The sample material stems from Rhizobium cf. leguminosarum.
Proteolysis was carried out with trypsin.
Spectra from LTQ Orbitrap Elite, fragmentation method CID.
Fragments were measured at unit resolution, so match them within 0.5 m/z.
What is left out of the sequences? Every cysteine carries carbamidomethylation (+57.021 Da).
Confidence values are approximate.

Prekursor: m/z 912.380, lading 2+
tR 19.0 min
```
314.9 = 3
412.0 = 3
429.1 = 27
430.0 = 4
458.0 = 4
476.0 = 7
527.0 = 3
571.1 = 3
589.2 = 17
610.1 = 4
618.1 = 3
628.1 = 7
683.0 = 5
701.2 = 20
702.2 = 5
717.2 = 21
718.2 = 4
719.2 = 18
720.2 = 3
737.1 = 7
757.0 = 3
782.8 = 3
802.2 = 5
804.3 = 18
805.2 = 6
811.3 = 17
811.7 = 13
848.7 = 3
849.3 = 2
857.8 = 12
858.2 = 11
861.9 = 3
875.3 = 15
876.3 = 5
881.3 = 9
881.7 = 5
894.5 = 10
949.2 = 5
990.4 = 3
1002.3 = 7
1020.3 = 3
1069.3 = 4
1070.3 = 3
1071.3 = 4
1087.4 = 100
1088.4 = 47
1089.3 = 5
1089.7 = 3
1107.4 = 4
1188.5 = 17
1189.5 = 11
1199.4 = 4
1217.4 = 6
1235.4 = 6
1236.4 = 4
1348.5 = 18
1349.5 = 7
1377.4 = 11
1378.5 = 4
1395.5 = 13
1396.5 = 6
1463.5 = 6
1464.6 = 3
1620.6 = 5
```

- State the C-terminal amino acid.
  Lysine, symbol K.

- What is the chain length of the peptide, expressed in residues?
  Peptide length = 18 residues.

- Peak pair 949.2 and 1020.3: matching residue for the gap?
  The gap is 71.1, which matches alanine (A), residue mass 71.0.

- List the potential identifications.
  1) TTGTDCTPDASGACPQGK - 99%

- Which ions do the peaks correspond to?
  429.1,y4
430.0,y4 iso1
476.0,b5
571.1,y5-H2O
589.2,y5
618.1,b6-H2O
717.2,y7
718.2,y7 iso1
719.2,b7-H2O
737.1,b7
782.8,y15^2+
804.3,y8
805.2,y8 iso1
811.3,y16^2+
858.2,y9-NH3
861.9,y17^2+
875.3,y9
876.3,y9 iso1
949.2,b9
990.4,y10
1002.3,b10-H2O
1020.3,b10
1069.3,y11-H2O
1087.4,y11
1088.4,y11 iso1
1107.4,b11
1188.5,y12
1189.5,y12 iso1
1217.4,b13-H2O
1235.4,b13
1236.4,b13 iso1
1348.5,y13
1349.5,y13 iso1
1377.4,b14-H2O
1378.5,b14-H2O iso1
1395.5,b14
1396.5,b14 iso1
1463.5,y14
1464.6,y14 iso1
1620.6,b16

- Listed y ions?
  y4, y5, y7, y8, y9, y10, y11, y12, y13, y14, y15, y16 and y17.